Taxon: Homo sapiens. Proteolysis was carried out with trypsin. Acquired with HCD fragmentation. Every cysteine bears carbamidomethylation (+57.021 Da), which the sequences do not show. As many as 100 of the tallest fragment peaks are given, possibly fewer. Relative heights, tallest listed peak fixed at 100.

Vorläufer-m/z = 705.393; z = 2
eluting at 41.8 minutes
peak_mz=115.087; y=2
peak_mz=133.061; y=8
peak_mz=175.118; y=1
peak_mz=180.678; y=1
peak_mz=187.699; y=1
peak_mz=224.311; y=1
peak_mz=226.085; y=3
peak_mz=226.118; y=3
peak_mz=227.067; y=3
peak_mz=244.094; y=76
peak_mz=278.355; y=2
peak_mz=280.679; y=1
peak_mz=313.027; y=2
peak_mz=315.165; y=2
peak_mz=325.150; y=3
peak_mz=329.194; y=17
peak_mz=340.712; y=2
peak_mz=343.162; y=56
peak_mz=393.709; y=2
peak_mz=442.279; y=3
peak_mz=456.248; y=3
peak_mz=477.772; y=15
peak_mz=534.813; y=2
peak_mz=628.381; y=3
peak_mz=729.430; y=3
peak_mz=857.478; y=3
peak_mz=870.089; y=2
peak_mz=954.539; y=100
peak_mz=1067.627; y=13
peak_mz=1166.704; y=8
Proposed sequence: DQVLPQTSVLPGR
Certainty: very high, 99%
Matched intensity: 92%
Bond coverage: 9 of 12
Protein: Proline-rich protein 30 (PRR30, Q53SZ7)
Protein's organism: Homo sapiens
Measured neutral mass: 1408.771 Da
Order not fixed by the main ion series: D1-Q2, S8-V9, P11-G12
Fragment matches: y1 = 175.118 | b2-H2O = 226.085 | int PQ = 226.118 | b2-NH3 = 227.067 | b2 = 244.094 | a3 = 315.165 | b3-H2O = 325.150 | y3 = 329.194 | b3 = 343.162 | y4 = 442.279 | b4 = 456.248 | y9++ = 477.772 | y6 = 628.381 | y7 = 729.430 | y8 = 857.478 | y9 = 954.539 | y10 = 1067.627 | y11 = 1166.704